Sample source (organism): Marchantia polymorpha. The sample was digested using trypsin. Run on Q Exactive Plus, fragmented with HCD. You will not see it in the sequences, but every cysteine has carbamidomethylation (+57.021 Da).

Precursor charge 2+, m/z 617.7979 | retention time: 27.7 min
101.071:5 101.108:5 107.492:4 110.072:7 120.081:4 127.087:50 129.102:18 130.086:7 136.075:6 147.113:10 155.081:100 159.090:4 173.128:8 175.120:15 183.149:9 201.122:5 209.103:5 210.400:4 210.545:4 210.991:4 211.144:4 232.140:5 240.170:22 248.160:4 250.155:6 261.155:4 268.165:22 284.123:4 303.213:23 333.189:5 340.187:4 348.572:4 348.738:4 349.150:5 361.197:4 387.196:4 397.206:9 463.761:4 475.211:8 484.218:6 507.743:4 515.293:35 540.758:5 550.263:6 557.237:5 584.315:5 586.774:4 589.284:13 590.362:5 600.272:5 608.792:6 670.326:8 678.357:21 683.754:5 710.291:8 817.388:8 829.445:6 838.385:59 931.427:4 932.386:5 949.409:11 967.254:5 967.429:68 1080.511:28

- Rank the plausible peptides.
  1) GPIECYPDRK: 99%

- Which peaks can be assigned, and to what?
  147.113 (y1), 303.213 (y2), 515.293 (y4), 678.357 (y5), 838.385 (y6), 967.429 (y7), 484.218 (y7++), 1080.511 (y8), 540.758 (y8++), 589.284 (y9++), 155.081 (b2), 268.165 (b3), 397.206 (b4), 557.237 (b5), 932.386 (b8), 129.102 (y1-H2O), 130.086 (y1-NH3), 949.409 (y7-H2O), 475.211 (y7-H2O++), 250.155 (b3-H2O), 127.087 (a2), 240.170 (a3), 608.792 (precursor-H2O++), 183.149 (int. PI-CO), 211.144 (int. PI), 340.187 (int. PIE), 101.108 (imm(K)), 136.075 (imm(Y))

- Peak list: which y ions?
  y1, y2, y4, y5, y6, y7, y8 and y9.

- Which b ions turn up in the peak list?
  b2, b3, b4, b5 and b8.

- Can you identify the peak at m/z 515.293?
  m/z 515.293, ion y4, the last 4 residues (PDRK), charge 1+.